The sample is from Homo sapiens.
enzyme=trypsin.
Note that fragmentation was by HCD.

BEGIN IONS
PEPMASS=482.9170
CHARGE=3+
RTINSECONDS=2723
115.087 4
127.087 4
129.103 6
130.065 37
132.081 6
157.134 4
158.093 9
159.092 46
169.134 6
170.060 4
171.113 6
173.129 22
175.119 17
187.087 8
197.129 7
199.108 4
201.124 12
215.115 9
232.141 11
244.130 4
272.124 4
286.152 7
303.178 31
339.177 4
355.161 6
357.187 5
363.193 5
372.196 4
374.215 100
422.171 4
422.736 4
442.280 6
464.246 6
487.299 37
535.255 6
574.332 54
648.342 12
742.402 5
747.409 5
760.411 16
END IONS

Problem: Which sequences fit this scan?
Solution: ISSENGVWSIAAGR
Confidence: 0.99

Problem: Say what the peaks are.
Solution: {"y1-NH3": 158.09, "immonium W": 159.09, "a2": 173.13, "y1": 175.12, "b2": 201.12, "y2-NH3": 215.12, "y2": 232.14, "y3-NH3": 286.15, "y3": 303.18, "y4-NH3": 357.19, "y7-NH3++": 372.20, "y4": 374.22, "y5": 487.30, "y6": 574.33, "y7-H2O": 742.40, "y7": 760.41}